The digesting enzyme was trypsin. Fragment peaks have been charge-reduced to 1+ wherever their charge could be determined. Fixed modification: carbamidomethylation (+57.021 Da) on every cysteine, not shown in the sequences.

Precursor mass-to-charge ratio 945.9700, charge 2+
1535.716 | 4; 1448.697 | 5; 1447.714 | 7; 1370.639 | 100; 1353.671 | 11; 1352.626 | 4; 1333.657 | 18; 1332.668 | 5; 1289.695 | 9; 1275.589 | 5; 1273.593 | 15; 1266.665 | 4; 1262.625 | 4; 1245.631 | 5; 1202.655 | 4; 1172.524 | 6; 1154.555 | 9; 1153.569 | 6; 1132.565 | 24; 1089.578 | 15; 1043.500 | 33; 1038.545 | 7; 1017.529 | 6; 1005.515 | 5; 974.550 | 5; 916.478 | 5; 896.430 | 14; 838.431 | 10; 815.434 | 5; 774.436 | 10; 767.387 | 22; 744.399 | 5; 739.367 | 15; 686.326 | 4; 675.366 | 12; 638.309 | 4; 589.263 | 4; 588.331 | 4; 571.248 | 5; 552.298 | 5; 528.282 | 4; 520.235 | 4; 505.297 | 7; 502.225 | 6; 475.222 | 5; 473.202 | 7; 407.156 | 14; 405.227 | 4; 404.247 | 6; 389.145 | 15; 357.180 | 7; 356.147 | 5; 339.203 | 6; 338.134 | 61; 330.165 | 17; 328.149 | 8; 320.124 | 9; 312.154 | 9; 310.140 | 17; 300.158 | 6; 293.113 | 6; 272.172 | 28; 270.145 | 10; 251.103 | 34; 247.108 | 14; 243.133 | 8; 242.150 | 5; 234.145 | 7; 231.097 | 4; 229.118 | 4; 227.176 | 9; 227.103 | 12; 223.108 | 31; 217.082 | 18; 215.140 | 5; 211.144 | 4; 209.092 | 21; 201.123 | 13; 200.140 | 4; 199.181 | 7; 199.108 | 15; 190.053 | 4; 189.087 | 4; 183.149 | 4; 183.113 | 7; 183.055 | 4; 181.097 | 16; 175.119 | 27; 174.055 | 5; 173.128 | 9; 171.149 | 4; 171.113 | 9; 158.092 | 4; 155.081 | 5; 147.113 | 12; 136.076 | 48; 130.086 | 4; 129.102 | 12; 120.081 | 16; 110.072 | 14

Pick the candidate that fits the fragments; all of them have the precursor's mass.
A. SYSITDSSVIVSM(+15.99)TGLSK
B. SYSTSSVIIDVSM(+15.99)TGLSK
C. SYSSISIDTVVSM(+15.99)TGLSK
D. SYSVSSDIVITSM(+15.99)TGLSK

SYSSISIDTVVSM(+15.99)TGLSK, listed as C. For the b and y ions, the match counts are 8 for A, 8 for B, 12 for C and 7 for D.

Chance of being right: 99%
Fragment assignments: 147.113 [y1 +K], 234.145 [y2 +S], 404.247 [y4 +GL], 505.297 [y5 +T], 739.367 [y7 +SM(+15.99)], 838.431 [y8 +V], 1038.545 [y10 +TV], 1153.569 [y11 +D], 1266.665 [y12 +I], 1353.671 [y13 +S], 251.103 [b2 +SY], 338.134 [b3 +S], 129.102 [y1-H2O], 130.086 [y1-NH3], 588.331 [y6-CH4SO], 675.366 [y7-CH4SO], 774.436 [y8-CH4SO], 974.550 [y10-CH4SO], 1089.578 [y11-CH4SO], 1202.655 [y12-CH4SO], 1289.695 [y13-CH4SO], 320.124 [b3-H2O], 407.156 [b4-H2O], 520.235 [b5-H2O], 223.108 [a2], 310.140 [a3], 312.154 [int(IDT-H2O)], 330.165 [int(IDT)], 136.076 [immonium Y]